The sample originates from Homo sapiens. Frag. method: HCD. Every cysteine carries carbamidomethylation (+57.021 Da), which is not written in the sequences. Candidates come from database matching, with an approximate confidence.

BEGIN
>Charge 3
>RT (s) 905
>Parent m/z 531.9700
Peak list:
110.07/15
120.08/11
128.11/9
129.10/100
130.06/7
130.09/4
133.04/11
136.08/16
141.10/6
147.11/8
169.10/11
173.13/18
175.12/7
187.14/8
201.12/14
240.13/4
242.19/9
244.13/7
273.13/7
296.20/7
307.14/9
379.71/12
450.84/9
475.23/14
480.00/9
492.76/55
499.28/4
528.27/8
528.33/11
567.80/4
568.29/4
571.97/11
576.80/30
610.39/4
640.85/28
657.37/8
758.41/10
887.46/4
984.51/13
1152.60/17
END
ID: VTIKPAPETEKRPQ 0.99
PTMs: none; Chemical formula: C70H120N20O22; Monoisotopic mass: 1592.8886 Da; Precursor error: -0.3 ppm; Measured neutral mass: 1592.888 Da; Stretches of unproven order: V1-T2, P5-A6, K11-R12, P13-Q14
Matched peaks: 244.13 y2 +PQ, 528.33 y4 +KR, 657.37 y5 +E, 758.41 y6 +T, 379.71 y6++, 887.46 y7 +E, 984.51 y8 +P, 492.76 y8++, 1152.60 y10 +PA, 576.80 y10++, 640.85 y11++ +K, 201.12 b2 +VT, 610.39 b6, 567.80 y10-H2O++, 568.29 y10-NH3++, 296.20 b3-H2O, 173.13 a2, 141.10 int PA-CO, 169.10 int PA, 242.19 int IK